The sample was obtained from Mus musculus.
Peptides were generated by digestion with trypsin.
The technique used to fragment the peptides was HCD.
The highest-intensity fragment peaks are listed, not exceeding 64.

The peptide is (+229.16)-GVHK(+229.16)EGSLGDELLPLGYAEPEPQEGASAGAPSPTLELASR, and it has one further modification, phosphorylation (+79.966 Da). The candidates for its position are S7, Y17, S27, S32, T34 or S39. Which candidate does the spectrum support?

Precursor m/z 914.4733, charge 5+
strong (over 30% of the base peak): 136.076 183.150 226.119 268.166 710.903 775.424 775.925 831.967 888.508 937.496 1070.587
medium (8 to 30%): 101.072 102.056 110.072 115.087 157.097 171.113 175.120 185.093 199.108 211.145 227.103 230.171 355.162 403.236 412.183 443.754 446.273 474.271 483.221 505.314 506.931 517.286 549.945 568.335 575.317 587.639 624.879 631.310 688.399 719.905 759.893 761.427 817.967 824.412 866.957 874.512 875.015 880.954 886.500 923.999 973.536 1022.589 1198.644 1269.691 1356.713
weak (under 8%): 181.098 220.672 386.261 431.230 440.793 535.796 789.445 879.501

Fits S7, not Y17: b11^2 at 824.412, b12^2 at 880.954 and b13^2 at 937.496. The evidence from b11^2 at 824.412, b12^2 at 880.954 and b13^2 at 937.496 fits S7 and not S27. Putting the modification on S7 matches b11^2 at 824.412, b13^2 at 937.496 and y10 at 1070.587; putting it on S32 does not. The modified residue is S7: (+229.16)-GVHK(+229.16)EGS(+79.97)LGDELLPLGYAEPEPQEGASAGAPSPTLELASR.

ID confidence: 99%
Ions assigned: 101.072 imm. Q, 102.056 imm. E, 110.072 imm. H, 136.076 imm. Y, 157.097 internal-PS-28, 171.113 internal-LG, 175.120 y1, 181.098 internal-PT-18, 183.150 internal-LP-28, 185.093 internal-PS, 199.108 internal-PT, 211.145 internal-LP, 226.119 internal-PQ, 227.103 internal-EP, 230.171 intact tag, 268.166 internal-PLG, 355.162 internal-EPQ, 386.261 b2, 412.183 internal-PQEG, 431.230 internal-PLGY, 440.793 b4^2, 443.754 y8^2, 446.273 y4, 483.221 internal-PQEGA, 505.314 b5^2, 506.931 b10^3, 535.796 y10^2, 549.945 b11^3, 568.335 b7-98^2, 575.317 y5, 587.639 b12^3, 624.879 b8-98^2, 631.310 internal-PLGYAE, 688.399 y6, 710.903 b10-98^2, 759.893 b10^2, 775.424 b11-98^2, 775.925 b11-98^2 isotope, 789.445 y7, 824.412 b11^2, 831.967 b12-98^2, 880.954 b12^2, 886.500 y8, 888.508 b13-98^2, 937.496 b13^2, 973.536 y9, 1070.587 y10, 1198.644 y12, 1269.691 y13, 1356.713 y14